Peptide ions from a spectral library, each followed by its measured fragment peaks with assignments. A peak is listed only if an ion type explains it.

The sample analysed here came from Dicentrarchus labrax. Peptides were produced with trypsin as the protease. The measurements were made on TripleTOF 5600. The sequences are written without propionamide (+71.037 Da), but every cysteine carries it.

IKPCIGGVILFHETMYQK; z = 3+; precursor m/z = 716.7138
mz:129.102, abundance:100, id:y1-H2O+;
mz:242.186, abundance:90, id:b2+;
mz:275.171, abundance:16, id:y2+;
mz:670.319, abundance:41, id:y5+;
mz:683.387, abundance:20, id:b6+;
mz:799.363, abundance:54, id:y6+;
mz:936.433, abundance:61, id:y7+;
mz:953.991, abundance:73, id:y16++;
mz:1083.508, abundance:30, id:y8+;
mz:1196.579, abundance:29, id:y9+;
mz:1309.681, abundance:28, id:y10+;
mz:1465.768, abundance:11, id:y12+;
mz:1635.876, abundance:40, id:y14+;
mz:1809.931, abundance:29, id:y15+
Confidence: 99%

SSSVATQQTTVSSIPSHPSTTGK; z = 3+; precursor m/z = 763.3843
mz:173.093, abundance:4, id:internal-AT;
mz:187.105, abundance:4, id:y2-NH3+;
mz:244.092, abundance:25, id:b3-H2O+;
mz:333.179, abundance:7, id:a4+;
mz:343.160, abundance:20, id:b4-H2O+;
mz:361.168, abundance:13, id:b4+;
mz:414.204, abundance:13, id:b5-H2O+;
mz:432.207, abundance:8, id:b5+;
mz:456.232, abundance:12, id:y9++;
mz:515.247, abundance:11, id:b6-H2O+;
mz:590.311, abundance:27, id:y6+;
mz:643.309, abundance:4, id:b7-H2O+;
mz:750.388, abundance:7, id:y15++;
mz:757.390, abundance:12, id:parent-H2O+++;
mz:757.710, abundance:5, id:parent-NH3+++;
mz:814.417, abundance:19, id:y8+;
mz:869.936, abundance:8, id:y17-NH3++;
mz:878.463, abundance:13, id:y17++;
mz:893.465, abundance:7, id:y9-H2O+;
mz:911.454, abundance:100, id:y9+;
mz:928.962, abundance:39, id:y18++;
mz:955.488, abundance:9, id:y19-H2O++;
mz:964.489, abundance:54, id:y19++;
mz:1014.029, abundance:7, id:y20++;
mz:1024.547, abundance:8, id:y10+;
mz:1090.522, abundance:5, id:b11+;
mz:1111.579, abundance:12, id:y11+;
mz:1180.596, abundance:4, id:y12-H2O+;
mz:1198.616, abundance:22, id:y12+;
mz:1359.677, abundance:3, id:b14-H2O+;
mz:1398.723, abundance:12, id:y14+;
mz:1499.767, abundance:10, id:y15+
Confidence: 99%

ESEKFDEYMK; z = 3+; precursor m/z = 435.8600
mz:120.082, abundance:31, id:immonium F;
mz:129.104, abundance:45, id:y1-H2O+;
mz:136.077, abundance:10, id:immonium Y;
mz:147.114, abundance:17, id:y1+;
mz:199.073, abundance:14, id:b2-H2O+;
mz:221.114, abundance:5, id:y3++;
mz:245.079, abundance:14, id:internal-DE;
mz:263.104, abundance:26, id:internal-FD;
mz:278.154, abundance:53, id:y2+;
mz:343.149, abundance:6, id:y5++;
mz:359.650, abundance:7, id:b6-H2O++;
mz:391.199, abundance:22, id:internal-KFD;
mz:441.213, abundance:100, id:y3+;
mz:456.210, abundance:33, id:b4-H2O+;
mz:471.720, abundance:8, id:y7-H2O++;
mz:472.220, abundance:16, id:y7-NH3++;
mz:480.727, abundance:39, id:y7++;
mz:520.237, abundance:7, id:internal-EKFD;
mz:552.248, abundance:40, id:y4-H2O+;
mz:570.256, abundance:70, id:y4+;
mz:588.773, abundance:10, id:y9++;
mz:603.276, abundance:33, id:b5-H2O+;
mz:667.282, abundance:11, id:y5-H2O+;
mz:685.285, abundance:45, id:y5+;
mz:718.299, abundance:67, id:b6-H2O+;
mz:814.338, abundance:7, id:y6-H2O+;
mz:832.349, abundance:37, id:y6+;
mz:847.348, abundance:22, id:b7-H2O+;
mz:865.364, abundance:2, id:b7+;
mz:960.466, abundance:2, id:y7+;
mz:1010.391, abundance:11, id:b8-H2O+;
mz:1071.479, abundance:16, id:y8-H2O+;
mz:1089.485, abundance:13, id:y8+;
mz:1305.570, abundance:41, id:parent+
Confidence: 99%